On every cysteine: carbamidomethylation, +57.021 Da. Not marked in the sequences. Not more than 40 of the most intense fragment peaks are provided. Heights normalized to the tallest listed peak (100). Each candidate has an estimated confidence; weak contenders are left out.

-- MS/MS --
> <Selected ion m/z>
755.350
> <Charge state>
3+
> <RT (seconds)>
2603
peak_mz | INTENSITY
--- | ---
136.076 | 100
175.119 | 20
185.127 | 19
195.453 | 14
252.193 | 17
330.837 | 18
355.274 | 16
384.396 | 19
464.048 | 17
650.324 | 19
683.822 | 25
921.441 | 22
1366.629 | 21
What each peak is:
Y immonium: 136.076
y1: 175.119
b2: 185.127
y5: 650.324
y12++: 683.822
y8: 921.441
y12: 1366.629
Top candidate: LAYGGYEGSPQGYAEASMEKR
Estimated probability: 0.90
Close rivals: none
Matched intensity: 69%
Observed mass: 2263.028 Da
Stretches of unproven order: L1-A2, Y3-S9, P10-Y13, A14-A16, S17-K20

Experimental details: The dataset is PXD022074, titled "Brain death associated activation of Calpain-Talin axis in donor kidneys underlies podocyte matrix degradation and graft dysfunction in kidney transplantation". Sampled organism(s): Homo sapiens. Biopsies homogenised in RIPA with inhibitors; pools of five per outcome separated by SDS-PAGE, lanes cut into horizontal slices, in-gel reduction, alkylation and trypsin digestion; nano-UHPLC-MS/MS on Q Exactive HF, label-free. Recorded for this sample: run type: fraction series; material: kidney cortex biopsy, pooled; fraction: gel slice 05. The digestion used trypsin. What were the spectra measured on? Q Exactive HF.